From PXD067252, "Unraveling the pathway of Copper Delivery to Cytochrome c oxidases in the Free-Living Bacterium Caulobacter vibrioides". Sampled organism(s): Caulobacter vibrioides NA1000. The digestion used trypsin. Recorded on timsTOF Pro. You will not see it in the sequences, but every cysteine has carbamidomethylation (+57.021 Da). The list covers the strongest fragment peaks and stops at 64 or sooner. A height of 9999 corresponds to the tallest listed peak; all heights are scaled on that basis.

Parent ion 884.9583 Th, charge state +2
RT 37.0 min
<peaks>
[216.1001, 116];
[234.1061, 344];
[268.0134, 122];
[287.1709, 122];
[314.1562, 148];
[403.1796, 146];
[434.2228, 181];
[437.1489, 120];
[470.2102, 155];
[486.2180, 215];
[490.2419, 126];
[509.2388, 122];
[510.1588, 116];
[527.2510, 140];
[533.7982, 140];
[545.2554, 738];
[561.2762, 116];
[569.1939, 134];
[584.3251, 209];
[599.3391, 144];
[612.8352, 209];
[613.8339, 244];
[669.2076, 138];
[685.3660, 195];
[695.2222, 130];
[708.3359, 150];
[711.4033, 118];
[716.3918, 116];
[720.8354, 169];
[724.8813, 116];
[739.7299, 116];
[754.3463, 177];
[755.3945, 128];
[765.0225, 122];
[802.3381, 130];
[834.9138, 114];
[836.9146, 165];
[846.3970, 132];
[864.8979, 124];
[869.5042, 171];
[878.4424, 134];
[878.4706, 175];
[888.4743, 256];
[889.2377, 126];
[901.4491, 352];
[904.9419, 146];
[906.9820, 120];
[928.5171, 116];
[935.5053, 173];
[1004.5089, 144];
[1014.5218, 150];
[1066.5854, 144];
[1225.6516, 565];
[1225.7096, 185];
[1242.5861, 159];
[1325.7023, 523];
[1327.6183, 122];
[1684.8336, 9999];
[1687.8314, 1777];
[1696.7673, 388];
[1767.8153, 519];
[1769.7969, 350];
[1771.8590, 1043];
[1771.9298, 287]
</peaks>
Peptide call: GSAVETPLIESPALNDR, strong
Molecular formula: C75H125N21O28; Intensity explained: 10%; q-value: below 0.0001; Source protein: Threo-3-hydroxyaspartate ammonia-lyase (CCNA_03203, A0A0H3CCI7); Location: 17-33; Taxon: Caulobacter vibrioides; Precursor neutral mass: 1767.902 Da; Order not shown by the fragments: G1-A3, V4-E5, P7-L8, E10-S11, P12-R17
Assigned peaks:
- 216.1001: b3
- 527.2510: b6-H2O
- 545.2554: b6
- 612.8352: y11^2+
- 685.3660: y6
- 755.3945: b8
- 901.4491: y8
- 1014.5218: y9
- 1325.7023: y12